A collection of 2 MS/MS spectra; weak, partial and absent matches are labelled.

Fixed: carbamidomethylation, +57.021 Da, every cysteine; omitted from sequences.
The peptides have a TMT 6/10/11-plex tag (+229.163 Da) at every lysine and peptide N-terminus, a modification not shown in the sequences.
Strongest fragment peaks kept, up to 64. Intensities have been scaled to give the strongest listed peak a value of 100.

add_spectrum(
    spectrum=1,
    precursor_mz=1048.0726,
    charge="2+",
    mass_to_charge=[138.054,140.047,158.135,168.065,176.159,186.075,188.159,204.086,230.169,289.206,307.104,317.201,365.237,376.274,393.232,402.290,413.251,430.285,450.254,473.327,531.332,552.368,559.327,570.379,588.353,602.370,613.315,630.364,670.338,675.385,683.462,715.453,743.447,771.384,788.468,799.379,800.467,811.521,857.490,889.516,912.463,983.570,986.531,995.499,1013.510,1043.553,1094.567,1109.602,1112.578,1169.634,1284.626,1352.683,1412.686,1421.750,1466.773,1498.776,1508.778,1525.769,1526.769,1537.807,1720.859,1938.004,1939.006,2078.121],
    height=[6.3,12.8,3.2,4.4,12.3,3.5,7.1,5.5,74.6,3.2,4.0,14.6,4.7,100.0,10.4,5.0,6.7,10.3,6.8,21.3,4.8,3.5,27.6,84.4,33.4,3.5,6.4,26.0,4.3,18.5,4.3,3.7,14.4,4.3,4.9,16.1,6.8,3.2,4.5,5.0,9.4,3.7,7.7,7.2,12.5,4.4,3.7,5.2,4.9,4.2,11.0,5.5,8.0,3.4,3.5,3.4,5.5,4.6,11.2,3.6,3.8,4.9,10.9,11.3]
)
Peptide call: SLEALGGEGYTLSPDK
P(correct): 99%
Monoisotopic mass: 2094.1250 Da
Bonds covered: 14 of 15
Organism: Nematostella vectensis
Precursor neutral mass: 2094.131 Da
Order taken from the database: P14-D15
Marked peaks: {"cleaved tag": 230.169, "a1": 289.206, "b1": 317.201, "y1": 376.274, "a2": 402.290, "b2": 430.285, "a3": 531.332, "b3": 559.327, "y3": 588.353, "a4": 602.370, "b4": 630.364, "y4": 675.385, "a5": 715.453, "b5": 743.447, "y5": 788.468, "b6": 800.467, "b7": 857.490, "y6": 889.516, "b8": 986.531, "b9": 1043.553, "y8": 1109.602, "y11": 1352.683}
Likely co-fragmented peptide: YGYGELTVGDQLPPK [z=2] - b2 450.254, y2 473.327, y3 570.379, b3 613.315, b4 670.338, y4 683.462, b5 799.379, y5 811.521, b6 912.463, y7 983.570, b7 1013.510, b8 1112.578, b10 1284.626, b11 1412.686, b12 1525.769

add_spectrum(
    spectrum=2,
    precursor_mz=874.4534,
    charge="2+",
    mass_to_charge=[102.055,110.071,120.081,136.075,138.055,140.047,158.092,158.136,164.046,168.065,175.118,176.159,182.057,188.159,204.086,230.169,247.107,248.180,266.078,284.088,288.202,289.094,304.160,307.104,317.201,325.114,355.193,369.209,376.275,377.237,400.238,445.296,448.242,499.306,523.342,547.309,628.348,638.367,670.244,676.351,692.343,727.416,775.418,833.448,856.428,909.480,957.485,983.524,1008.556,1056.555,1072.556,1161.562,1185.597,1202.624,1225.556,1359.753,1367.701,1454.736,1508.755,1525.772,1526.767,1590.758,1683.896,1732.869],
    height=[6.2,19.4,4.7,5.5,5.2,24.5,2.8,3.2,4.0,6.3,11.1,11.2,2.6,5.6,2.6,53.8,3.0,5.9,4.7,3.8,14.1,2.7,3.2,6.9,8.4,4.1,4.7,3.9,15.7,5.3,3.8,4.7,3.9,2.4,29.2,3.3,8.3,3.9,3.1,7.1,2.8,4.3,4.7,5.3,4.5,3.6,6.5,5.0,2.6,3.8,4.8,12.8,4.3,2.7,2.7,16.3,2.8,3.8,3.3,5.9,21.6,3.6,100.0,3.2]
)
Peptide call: SMVEVTSM[Oxidation]DFK
P(correct): 75%
Other candidates: SM[Oxidation]VEVTSMDFK (20%)
Too few site-determining ions to place the modification firmly.
Organism: Nematostella vectensis
Precursor neutral mass: 1746.892 Da
Marked peaks for the leading candidate: {"immonium E": 102.055, "immonium F": 120.081, "cleaved tag": 230.169, "b1": 317.201, "y1": 376.275, "b2": 448.242, "y2": 523.342, "b3": 547.309, "y3": 638.367, "b4": 676.351, "b5": 775.418, "y6-CH4SO": 909.480, "y7-CH4SO": 1008.556, "y7": 1072.556, "b9-CH4SO": 1161.562, "b9": 1225.556, "y10-CH4SO": 1367.701}

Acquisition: The biological source of the sample is Nematostella vectensis. The enzyme used for digestion was trypsin. Source instrument: Q Exactive.